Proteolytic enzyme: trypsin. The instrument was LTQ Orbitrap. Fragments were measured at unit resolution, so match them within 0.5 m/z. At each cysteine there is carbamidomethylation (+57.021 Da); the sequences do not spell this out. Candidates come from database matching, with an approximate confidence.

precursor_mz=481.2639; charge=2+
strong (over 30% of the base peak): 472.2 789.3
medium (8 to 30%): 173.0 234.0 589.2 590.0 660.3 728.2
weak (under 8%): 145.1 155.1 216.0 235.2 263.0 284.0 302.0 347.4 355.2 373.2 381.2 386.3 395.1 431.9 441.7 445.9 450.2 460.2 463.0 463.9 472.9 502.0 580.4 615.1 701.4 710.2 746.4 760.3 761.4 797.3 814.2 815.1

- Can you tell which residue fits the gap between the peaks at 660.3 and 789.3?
  The observed gap, 129.0, agrees with the residue mass of glutamate (E), 129.0.

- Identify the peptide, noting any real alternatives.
  ATEAELLSK
Certainty: very strong, 99%

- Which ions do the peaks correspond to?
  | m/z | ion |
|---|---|
| 145.1 | a2 |
| 155.1 | b2-H2O |
| 173.0 | b2 |
| 216.0 | y2-H2O |
| 234.0 | y2 |
| 284.0 | b3-H2O |
| 302.0 | b3 |
| 373.2 | b4 |
| 395.1 | y7(2+) |
| 460.2 | y4 |
| 472.2 | precursor-H2O(2+) |
| 502.0 | b5 |
| 589.2 | y5 |
| 615.1 | b6 |
| 660.3 | y6 |
| 710.2 | b7-H2O |
| 728.2 | b7 |
| 789.3 | y7 |
| 797.3 | b8-H2O |
| 815.1 | b8 |